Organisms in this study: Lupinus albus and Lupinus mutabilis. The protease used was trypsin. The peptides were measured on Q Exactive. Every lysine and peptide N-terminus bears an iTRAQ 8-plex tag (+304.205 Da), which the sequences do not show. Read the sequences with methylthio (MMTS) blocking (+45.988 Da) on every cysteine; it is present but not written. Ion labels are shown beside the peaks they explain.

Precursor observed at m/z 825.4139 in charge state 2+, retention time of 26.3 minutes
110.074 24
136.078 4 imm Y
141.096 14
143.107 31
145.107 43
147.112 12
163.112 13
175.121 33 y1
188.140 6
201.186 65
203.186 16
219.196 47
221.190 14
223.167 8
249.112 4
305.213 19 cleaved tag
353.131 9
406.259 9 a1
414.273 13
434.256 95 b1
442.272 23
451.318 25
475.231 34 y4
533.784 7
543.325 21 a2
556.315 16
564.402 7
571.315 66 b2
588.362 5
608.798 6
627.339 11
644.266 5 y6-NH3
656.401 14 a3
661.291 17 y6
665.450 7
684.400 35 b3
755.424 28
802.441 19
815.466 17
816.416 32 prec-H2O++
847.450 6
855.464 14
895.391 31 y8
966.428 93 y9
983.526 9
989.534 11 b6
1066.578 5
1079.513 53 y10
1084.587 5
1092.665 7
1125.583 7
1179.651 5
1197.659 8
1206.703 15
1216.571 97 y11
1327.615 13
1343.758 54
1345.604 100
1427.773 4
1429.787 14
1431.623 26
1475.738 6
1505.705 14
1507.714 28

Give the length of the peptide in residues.
12 amino acid residues.

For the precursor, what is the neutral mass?
1648.813 Da, where the mass equals 2 times (m/z − 1.00728).

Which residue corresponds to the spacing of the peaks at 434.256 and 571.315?
The interval measures 137.059 and matches histidine (H), residue mass 137.059.

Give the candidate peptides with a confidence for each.
- EHIAAYGEGNER (prob. 0.99)
Likely interfering peptide: HNAEVQTLK (2+, m/z 824.49): 451.318 y1, 556.315 b2, 564.402 y2, 665.450 y3, 855.464 b5, 983.526 b6, 1092.665 y7, 1197.659 b8, 1206.703 y8